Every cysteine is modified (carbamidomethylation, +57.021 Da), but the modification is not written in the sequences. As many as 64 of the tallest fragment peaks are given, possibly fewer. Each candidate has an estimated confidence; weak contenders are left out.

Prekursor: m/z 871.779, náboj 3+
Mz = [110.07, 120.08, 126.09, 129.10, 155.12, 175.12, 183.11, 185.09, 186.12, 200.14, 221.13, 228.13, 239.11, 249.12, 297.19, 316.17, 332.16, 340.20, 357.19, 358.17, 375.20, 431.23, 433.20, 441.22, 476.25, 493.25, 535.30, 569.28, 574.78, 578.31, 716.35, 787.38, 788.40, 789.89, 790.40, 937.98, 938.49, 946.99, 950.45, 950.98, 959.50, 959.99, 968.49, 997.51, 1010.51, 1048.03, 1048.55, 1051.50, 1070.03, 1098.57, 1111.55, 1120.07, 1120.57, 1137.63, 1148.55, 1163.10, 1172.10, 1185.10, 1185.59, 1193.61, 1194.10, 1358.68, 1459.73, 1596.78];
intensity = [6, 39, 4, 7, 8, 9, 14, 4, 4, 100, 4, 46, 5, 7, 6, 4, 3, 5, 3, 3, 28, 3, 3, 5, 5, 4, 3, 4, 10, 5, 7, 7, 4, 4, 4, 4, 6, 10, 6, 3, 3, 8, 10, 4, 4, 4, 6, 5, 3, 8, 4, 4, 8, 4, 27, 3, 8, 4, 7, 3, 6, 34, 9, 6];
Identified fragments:
immonium H	110.07
immonium F	120.08
y1	175.12
a2	200.14
int. FT-CO	221.13
b2	228.13
int. HT	239.11
int. FT	249.12
int. PAK(carb)	340.20
b3-H2O	357.19
b3-NH3	358.17
b3	375.20
y3	441.22
b4	476.25
y4	569.28
y9(2+)	574.78
int. PAK(carb)HT	578.31
y5	716.35
y6	787.38
y13-H2O(2+)	789.89
y13-H2O(2+) isotope	790.40
y7	950.45
y16-H2O(2+)	959.50
y16-NH3(2+)	959.99
y16(2+)	968.49
y17-NH3(2+)	1010.51
y8	1051.50
y19-NH3(2+)	1111.55
y19(2+)	1120.07
y19(2+) isotope	1120.57
y9	1148.55
y11	1358.68
y12	1459.73
y13	1596.78
Likeliest peptide: NLFTTTPAK(carb)HTPLPTYAFQHER (likely, 75%)

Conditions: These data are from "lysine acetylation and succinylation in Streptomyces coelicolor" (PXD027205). In terms of species, the sample is from Streptomyces coelicolor. Experimental condition: strain: M145; material: mycelium cells; medium: TSB with 50 mM glucose; time: log phase, 2 days. Protease: trypsin. Which instrument and fragmentation? Q Exactive HF-X and HCD.